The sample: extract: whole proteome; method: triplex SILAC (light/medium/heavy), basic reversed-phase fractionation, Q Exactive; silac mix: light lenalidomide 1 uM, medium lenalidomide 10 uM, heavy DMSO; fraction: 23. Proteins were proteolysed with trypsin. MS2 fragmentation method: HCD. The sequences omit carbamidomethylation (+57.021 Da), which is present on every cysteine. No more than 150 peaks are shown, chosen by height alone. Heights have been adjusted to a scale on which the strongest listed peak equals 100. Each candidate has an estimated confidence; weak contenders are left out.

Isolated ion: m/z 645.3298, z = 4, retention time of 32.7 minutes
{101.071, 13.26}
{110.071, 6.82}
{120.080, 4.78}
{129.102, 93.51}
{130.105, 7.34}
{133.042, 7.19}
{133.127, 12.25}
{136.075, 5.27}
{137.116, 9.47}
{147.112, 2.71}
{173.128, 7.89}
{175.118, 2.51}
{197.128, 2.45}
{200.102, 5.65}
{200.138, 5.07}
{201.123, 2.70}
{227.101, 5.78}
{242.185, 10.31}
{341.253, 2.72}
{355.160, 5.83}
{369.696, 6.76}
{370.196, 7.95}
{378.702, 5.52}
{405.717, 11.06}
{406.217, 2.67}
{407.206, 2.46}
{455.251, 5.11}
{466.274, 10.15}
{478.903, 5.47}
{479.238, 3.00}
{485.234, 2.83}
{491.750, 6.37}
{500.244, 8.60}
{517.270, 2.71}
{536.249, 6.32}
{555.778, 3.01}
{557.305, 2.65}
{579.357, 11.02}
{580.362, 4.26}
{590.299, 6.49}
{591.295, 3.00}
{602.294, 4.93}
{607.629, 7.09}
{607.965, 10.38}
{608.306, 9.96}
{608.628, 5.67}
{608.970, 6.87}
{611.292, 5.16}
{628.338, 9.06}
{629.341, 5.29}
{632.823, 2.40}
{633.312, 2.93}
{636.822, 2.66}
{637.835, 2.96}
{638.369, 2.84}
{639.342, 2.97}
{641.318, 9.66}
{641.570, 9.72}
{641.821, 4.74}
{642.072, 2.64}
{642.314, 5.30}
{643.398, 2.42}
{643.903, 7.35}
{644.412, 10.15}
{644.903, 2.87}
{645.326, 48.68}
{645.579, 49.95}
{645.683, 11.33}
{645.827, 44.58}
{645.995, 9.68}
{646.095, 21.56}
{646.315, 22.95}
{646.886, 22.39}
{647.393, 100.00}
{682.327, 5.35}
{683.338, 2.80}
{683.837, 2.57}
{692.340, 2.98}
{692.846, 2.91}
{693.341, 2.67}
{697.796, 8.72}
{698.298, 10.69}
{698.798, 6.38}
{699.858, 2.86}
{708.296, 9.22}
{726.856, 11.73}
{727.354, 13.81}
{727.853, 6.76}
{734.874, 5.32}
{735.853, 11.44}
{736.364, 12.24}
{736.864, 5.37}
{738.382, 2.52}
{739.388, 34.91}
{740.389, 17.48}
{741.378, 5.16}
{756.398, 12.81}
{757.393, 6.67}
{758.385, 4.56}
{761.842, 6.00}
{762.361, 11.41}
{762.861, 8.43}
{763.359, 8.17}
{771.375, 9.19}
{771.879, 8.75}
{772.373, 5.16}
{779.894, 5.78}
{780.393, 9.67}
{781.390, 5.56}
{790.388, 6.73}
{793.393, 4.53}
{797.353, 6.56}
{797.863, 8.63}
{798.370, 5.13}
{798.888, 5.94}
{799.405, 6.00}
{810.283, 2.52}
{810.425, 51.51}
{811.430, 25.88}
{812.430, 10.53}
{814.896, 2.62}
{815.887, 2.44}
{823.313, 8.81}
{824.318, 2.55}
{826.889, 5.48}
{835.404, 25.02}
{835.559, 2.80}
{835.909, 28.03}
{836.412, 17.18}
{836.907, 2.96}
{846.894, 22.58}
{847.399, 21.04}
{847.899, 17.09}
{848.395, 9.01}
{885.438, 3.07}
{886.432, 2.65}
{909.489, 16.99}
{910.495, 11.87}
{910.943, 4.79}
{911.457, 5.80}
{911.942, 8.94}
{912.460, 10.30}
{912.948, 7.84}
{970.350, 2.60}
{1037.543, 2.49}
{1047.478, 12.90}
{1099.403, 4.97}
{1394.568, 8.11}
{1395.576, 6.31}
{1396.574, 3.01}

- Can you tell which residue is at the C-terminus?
  K, that is, lysine.

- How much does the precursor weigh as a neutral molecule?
  First m/z − 1.00728, then × 4: 2577.290 Da.

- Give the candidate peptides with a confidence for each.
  {"VREDKQPEQATTSAQVACLYRK": "99%"}

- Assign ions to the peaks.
  101.071 imm Q
120.080 b_2-NH3++
129.102 y_1-H2O
130.105 y_1-H2O M+1
133.042 imm C(cam)
136.075 imm Y
147.112 y_1
355.160 int(QPE)
369.696 b_6-H2O++
370.196 y_5++
378.702 b_6++
405.717 y_6++
406.217 y_6++ M+1
455.251 y_7++
466.274 y_3
491.750 b_8++
500.244 b_4
555.778 b_9++
579.357 y_4
580.362 y_4 M+1
590.299 b_16+++
628.338 b_5
629.341 b_5 M+1
632.823 b_11-H2O++
633.312 b_11-NH3++
645.326 precursor++++
645.579 precursor++++ M+1
645.827 precursor++++ M+2
692.340 b_12++
692.846 b_12++ M+1
726.856 b_13-H2O++
727.354 b_13-NH3++
727.853 b_13-NH3++ M+1
734.874 y_13++
735.853 b_13++
738.382 b_6-H2O
739.388 y_5
740.389 y_5 M+1
756.398 b_6
762.361 b_14-H2O++
762.861 b_14-H2O++ M+1
763.359 b_14-H2O++ M+2
771.375 b_14++
771.879 b_14++ M+1
772.373 b_14++ M+2
790.388 y_14-NH3++
793.393 y_6-NH3
810.425 y_6
811.430 y_6 M+1
812.430 y_6 M+2
826.889 b_15-NH3++
835.404 b_15++
835.909 b_15++ M+1
836.412 b_15++ M+2
836.907 b_15++ M+3
909.489 y_7
910.495 y_7 M+1
911.457 b_17-H2O++
911.942 y_16++
1037.543 y_8

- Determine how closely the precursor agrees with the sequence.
  Expected m/z 645.3315; deviation -2.6 ppm.